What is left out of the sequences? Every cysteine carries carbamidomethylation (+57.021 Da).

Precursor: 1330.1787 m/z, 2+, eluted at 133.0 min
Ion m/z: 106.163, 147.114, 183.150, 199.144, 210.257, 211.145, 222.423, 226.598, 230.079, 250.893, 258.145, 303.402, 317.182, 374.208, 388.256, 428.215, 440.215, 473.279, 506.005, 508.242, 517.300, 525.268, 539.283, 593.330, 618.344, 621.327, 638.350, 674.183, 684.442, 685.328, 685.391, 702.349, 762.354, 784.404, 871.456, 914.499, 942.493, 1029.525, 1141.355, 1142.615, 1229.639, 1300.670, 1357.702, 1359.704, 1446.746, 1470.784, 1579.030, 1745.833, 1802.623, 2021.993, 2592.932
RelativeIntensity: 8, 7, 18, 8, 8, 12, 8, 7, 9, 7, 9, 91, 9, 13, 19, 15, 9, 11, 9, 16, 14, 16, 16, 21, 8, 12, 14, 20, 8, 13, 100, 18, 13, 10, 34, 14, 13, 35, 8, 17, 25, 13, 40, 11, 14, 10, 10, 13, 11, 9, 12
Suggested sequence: VVDNPIYLCDLGASLSAGEPAELQK (confident, 99%)
Elemental formula: C116H187N29O40S; Monoisotopic mass: 2658.3211 Da; Bond coverage: 17 of 24; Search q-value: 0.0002; Protein: Lon protease homolog, mitochondrial (Lon, Q7KUT2); Position in protein: 365-389; Precursor neutral mass: 2658.343 Da
Matched peaks:
- 147.114: y1
- 183.150: int. PI-CO
- 199.144: b2
- 211.145: int. PI
- 230.079: int. DN
- 258.145: y2-NH3
- 374.208: int. PIY
- 388.256: y3
- 428.215: b4
- 440.215: int. DNPI
- 508.242: b5-NH3
- 517.300: y4
- 525.268: b5
- 539.283: int. PAELQ
- 621.327: b6-NH3
- 638.350: b6
- 685.391: y6
- 762.354: int. PIYLCD
- 784.404: y16-H2O^2
- 871.456: y8
- 914.499: b8
- 942.493: y9
- 1029.525: y10
- 1142.615: y11
- 1229.639: y12
- 1300.670: y13
- 1357.702: y14
- 1470.784: y15
- 1745.833: y17
- 2021.993: y19

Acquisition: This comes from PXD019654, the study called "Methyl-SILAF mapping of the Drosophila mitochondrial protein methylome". Origin (species): Drosophila melanogaster. Proteins were proteolysed with trypsin. Fragmentation was carried out by HCD.